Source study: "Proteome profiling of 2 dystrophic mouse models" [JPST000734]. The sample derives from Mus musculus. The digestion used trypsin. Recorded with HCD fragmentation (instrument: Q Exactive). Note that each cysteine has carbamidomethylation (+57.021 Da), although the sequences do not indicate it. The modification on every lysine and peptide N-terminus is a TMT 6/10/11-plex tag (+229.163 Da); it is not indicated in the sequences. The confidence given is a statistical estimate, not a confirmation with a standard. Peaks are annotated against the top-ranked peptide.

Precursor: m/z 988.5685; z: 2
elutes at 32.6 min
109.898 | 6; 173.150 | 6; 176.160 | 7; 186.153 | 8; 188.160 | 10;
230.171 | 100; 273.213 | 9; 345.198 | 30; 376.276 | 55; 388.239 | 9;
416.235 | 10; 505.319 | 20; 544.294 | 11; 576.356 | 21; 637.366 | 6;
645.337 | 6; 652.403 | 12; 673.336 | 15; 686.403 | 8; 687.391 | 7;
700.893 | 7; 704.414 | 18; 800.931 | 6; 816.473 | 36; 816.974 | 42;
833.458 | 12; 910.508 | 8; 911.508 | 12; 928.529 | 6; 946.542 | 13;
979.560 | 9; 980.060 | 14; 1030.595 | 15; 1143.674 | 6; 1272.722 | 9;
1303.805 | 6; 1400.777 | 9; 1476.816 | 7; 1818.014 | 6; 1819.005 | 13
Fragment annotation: 230.171 [whole tag], 376.276 [y(1)], 816.974 [y(10)(2+) 13C], 816.473 [y(10)(2+)], 345.198 [b(1)], 576.356 [y(3)], 505.319 [y(2)], 704.414 [y(4)], 1030.595 [b(5)], 673.336 [b(4)], 980.060 [prec-NH3(2+)], 946.542 [y(6)], 833.458 [y(5)], 652.403 [y(7)(2+)], 544.294 [b(3)], 416.235 [b(2)], 1272.722 [b(7)], 1400.777 [b(8)], 388.239 [a(2)], 979.560 [prec-H2O(2+)], 686.403 [y(4)-H2O], 687.391 [y(4)-NH3], 700.893 [b(8)(2+)], 1143.674 [b(6)], 645.337 [a(4)], 928.529 [y(6)-H2O], 1303.805 [y(7)], 800.931 [b(10)(2+)]
Peptide: DAQEKLEQAEK (confidence 99%)
PTMs: only the fixed ones | Elemental formula: C77[13C]12H149N18[15N]3O28 | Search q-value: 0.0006 | Source protein: Tropomyosin beta chain (Tpm2, P58774) | Taxon: Mus musculus | Neutral mass: 1975.122 Da | Stretches of unproven order: none